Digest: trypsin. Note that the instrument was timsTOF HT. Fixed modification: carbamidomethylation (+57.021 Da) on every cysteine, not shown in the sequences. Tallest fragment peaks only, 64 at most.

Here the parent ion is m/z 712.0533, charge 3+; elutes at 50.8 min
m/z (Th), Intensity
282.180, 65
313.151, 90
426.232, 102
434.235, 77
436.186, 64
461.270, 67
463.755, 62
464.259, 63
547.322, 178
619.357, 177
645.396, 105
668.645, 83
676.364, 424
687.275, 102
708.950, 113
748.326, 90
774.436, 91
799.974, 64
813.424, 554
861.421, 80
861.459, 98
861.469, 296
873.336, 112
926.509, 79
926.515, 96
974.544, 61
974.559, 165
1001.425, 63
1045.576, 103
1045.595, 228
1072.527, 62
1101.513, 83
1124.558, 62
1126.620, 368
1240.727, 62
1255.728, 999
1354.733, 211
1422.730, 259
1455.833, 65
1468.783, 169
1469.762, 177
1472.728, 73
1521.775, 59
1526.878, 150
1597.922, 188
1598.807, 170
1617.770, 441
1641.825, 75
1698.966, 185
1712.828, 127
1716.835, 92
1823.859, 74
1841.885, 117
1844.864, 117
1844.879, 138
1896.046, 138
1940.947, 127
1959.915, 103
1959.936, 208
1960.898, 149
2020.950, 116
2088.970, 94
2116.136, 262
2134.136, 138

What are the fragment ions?
y4 at 461.270 | y6 at 645.396 | y7 at 774.436 | y8 at 861.469 | y9 at 974.559 | y10 at 1045.595 | y12 at 1255.728 | y14 at 1455.833 | y15 at 1526.878 | y16 at 1597.922 | y17 at 1698.966 | b4 at 436.186 | y12-H2O++ at 619.357 | y19-H2O at 1896.046 | b8-H2O at 748.326 | b9-H2O at 861.421 | b11-NH3 at 1072.527 | b15-NH3 at 1472.728 | parent at 2134.136 | internal PIA at 282.180

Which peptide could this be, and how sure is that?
{"YGNTTAASIPIALSEAIEKGK": 0.99}

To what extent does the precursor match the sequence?
The theoretical value, m/z 712.0512, yields a relative error of +3.0 ppm.

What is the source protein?
Beta-ketoacyl-[acyl-carrier-protein] synthase III (fabH, A0A3M7TEI9), residues 295 to 315.